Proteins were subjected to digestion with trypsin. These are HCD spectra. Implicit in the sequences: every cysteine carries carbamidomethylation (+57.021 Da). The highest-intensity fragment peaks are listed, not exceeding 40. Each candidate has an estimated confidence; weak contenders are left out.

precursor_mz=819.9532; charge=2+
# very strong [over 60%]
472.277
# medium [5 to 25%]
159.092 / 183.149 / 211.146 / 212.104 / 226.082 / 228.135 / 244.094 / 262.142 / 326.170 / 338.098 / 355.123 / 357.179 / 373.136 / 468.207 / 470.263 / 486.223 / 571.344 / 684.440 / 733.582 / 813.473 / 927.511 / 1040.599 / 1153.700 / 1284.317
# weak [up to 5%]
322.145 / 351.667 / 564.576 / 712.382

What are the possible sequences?
ENELLLNELVPIDK - confident

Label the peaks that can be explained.
183.149 = int(PI-CO), 211.146 = int(PI), 226.082 = b2-H2O, 228.135 = int(LN), 244.094 = b2, 262.142 = y2, 326.170 = int(PID), 355.123 = b3-H2O, 357.179 = int(NEL), 373.136 = b3, 468.207 = b4-H2O, 470.263 = int(NELL), 472.277 = y4, 486.223 = b4, 571.344 = y5, 684.440 = y6, 712.382 = b6, 813.473 = y7, 927.511 = y8, 1040.599 = y9, 1153.700 = y10

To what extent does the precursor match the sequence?
Since the calculated m/z is 819.9511, the error works out to +2.6 ppm.

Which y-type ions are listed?
y2, y4, y5, y6, y7, y8, y9 and y10.

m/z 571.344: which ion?
m/z 571.344 is y5: the last 5 residues (VPIDK), charge 1+.

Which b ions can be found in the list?
b2, b3, b4 and b6.